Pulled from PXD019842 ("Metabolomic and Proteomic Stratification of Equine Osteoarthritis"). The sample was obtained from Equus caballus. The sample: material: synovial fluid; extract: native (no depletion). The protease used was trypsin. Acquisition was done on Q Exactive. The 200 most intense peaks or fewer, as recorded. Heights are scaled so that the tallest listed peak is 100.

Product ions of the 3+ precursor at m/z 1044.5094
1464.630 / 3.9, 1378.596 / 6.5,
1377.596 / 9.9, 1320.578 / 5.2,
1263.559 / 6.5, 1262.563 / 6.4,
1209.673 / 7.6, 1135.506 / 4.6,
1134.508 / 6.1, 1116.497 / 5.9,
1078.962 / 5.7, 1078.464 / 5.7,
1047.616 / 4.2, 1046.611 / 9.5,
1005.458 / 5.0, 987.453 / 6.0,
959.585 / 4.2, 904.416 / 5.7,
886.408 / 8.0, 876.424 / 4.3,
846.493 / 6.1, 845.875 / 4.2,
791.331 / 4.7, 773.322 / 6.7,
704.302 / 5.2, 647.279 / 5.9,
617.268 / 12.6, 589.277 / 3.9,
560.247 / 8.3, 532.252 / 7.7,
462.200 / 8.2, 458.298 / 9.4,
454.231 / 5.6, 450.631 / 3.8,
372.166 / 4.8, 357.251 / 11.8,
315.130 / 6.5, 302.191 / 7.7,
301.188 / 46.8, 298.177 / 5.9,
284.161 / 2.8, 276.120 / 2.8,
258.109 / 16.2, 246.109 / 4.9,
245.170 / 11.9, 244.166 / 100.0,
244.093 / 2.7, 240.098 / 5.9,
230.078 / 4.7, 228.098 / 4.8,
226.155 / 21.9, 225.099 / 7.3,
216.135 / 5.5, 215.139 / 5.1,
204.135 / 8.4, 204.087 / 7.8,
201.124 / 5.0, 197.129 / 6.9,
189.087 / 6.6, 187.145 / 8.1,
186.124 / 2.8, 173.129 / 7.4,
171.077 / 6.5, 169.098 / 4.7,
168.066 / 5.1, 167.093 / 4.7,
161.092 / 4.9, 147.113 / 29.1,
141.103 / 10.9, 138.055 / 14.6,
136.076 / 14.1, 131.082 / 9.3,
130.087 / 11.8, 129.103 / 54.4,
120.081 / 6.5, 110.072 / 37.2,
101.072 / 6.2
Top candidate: (+57.02)-TSSFHSSLTEQDSKDNTYSLSSTLTLPK, probability 0.45; or TSSFH(+57.02)SSLTEQDSKDNTYSLSSTLTLPK, probability 0.20; or another sequence or form, probability 0.35
The peaks do not settle the modification site.
Measured neutral mass: 3130.506 Da
Annotation for the first candidate: 101.072 [Imm-Q], 110.072 [Imm-H], 120.081 [Imm-F], 129.103 [y1-H2O], 130.087 [y1-NH3], 131.082 [a1], 136.076 [Imm-Y], 147.113 [y1], 161.092 [int ST-CO], 171.077 [int ST-H2O], 173.129 [int SL-CO], 187.145 [int LT-CO], 189.087 [int ST], 197.129 [int LT-H2O], 201.124 [int SL], 215.139 [int LT], 216.135 [int SK], 225.099 [int HS], 226.155 [y2-H2O], 228.098 [b2-H2O], 230.078 [int DN], 240.098 [int EQ-H2O], 244.093 [int QD], 244.166 [y2], 245.170 [y2 iso1], 246.109 [b2], 258.109 [int EQ], 276.120 [int SST], 315.130 [b3-H2O], 357.251 [y3], 372.166 [int SFH], 458.298 [y4], 462.200 [b4-H2O], 589.277 [a5], 617.268 [b5], 704.302 [b6], 773.322 [b7-H2O], 791.331 [b7], 846.493 [y8], 876.424 [a8], 886.408 [b8-H2O], 904.416 [b8], 959.585 [y9], 987.453 [b9-H2O], 1005.458 [b9], 1046.611 [y10], 1047.616 [y10 iso1], 1078.464 [b19-NH3++], 1078.962 [b19-NH3++ iso1], 1116.497 [b10-H2O], 1134.508 [b10], 1135.506 [b10 iso1], 1209.673 [y11], 1262.563 [b11], 1263.559 [b11 iso1], 1377.596 [b12], 1378.596 [b12 iso1], 1464.630 [b13]